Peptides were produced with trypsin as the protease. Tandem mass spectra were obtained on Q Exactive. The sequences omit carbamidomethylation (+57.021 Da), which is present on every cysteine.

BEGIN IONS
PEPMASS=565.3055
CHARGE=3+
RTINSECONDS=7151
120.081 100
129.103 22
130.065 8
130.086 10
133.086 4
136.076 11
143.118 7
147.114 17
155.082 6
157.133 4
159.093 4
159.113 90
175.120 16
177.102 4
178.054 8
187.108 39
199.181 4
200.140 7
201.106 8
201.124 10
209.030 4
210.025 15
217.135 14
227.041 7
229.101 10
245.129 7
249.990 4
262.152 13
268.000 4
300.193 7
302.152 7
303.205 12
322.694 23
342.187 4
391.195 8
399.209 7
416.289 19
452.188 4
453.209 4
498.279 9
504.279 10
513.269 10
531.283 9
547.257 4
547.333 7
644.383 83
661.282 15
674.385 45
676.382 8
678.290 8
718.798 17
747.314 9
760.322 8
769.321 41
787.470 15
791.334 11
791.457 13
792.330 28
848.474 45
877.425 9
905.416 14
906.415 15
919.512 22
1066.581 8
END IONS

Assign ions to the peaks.
Imm-F 120.081
y1-H2O 129.103
y1-NH3 130.086
y1 147.114
int. GP 155.082
a2 159.113
b2 187.108
int. PM-CO 201.106
int. LS 201.124
int. PF-CO 217.135
int. PM 229.101
int. PF 245.129
b3 300.193
int. GPF 302.152
y3 303.205
y6++ 322.694
int. PMI 342.187
int. PMIG 399.209
y4 416.289
int. PMIGV 498.279
b6-H2O 513.269
b6 531.283
y5 547.333
y6 644.383
y7 791.457
y8 848.474
y9 919.512
y10 1066.581

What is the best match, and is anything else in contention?
* SVLSSGPFAGFPMIGVK (confidence 0.99)

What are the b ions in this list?
b2, b3 and b6.